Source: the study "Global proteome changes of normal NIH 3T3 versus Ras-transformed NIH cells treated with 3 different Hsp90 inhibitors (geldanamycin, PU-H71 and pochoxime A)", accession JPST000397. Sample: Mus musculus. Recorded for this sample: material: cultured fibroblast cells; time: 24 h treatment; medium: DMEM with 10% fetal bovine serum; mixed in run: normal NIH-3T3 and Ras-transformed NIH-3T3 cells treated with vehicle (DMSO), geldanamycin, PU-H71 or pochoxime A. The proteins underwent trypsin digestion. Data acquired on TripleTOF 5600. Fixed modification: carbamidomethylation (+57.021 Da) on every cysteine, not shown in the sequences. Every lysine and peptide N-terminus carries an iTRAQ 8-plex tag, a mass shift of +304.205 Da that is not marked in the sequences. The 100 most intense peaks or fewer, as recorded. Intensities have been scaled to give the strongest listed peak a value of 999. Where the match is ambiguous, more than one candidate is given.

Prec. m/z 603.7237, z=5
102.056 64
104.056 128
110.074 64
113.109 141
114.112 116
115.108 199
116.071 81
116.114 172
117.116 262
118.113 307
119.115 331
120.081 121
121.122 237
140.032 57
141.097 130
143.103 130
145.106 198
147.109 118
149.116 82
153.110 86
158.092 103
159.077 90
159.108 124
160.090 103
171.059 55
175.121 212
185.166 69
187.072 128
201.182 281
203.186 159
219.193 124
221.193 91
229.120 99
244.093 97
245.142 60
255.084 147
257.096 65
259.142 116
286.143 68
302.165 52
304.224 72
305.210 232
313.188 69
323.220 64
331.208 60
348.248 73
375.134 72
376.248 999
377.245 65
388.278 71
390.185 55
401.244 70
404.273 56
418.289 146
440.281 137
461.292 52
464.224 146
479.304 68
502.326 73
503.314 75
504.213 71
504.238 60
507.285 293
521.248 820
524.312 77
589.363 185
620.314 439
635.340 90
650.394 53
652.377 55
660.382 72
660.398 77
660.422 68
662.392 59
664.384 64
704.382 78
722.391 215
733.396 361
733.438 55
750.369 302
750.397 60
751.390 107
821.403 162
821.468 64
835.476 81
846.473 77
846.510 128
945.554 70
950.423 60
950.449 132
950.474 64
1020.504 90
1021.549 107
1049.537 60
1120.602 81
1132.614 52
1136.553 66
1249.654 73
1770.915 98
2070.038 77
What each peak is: 113.11 is tag reporter | 114.11 is tag reporter | 115.11 is tag reporter | 116.11 is tag reporter | 117.12 is tag reporter | 118.11 is tag reporter | 119.12 is tag reporter | 121.12 is tag reporter | 158.09 is y_1-NH3 | 175.12 is y_1 | 259.14 is y_2-NH3 | 305.21 is cleaved tag | 348.25 is a_1 | 375.13 is internal MQD | 376.25 is b_1 | 390.19 is y_3-NH3 | 464.22 is y_4 | 479.30 is a_2 | 504.21 is y_5-NH3 | 507.29 is b_2 | 521.25 is y_5 | 620.31 is y_6 | 635.34 is b_3 | 722.39 is internal SKSD | 733.40 is y_7 | 750.37 is b_4 | 821.40 is b_5 | 846.47 is y_8 | 945.55 is y_9 | 950.45 is b_6 | 1049.54 is b_7 | 1132.61 is b_16-H2O++ | 1136.55 is b_8 | 1770.92 is b_11 | 2070.04 is b_14
Best candidate: AMQDAEVSKSDIGEVILVGGMTR (very strong)
Chemical formula: C114[13C]14H220N34[15N]2O42S2 | Theoretical neutral mass: 3013.6038 Da | Error: -7.2 ppm | Explained intensity: 55% | Backbone bonds with an ion: 16 of 22 | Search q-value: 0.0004 | Protein: Stress-70 protein, mitochondrial (Hspa9, P38647) | Residues: 369-391 | Protein's organism: Mus musculus | Precursor neutral mass: 3013.582 Da | Stretches of unproven order: K9-D11, I12-E14, G20-T22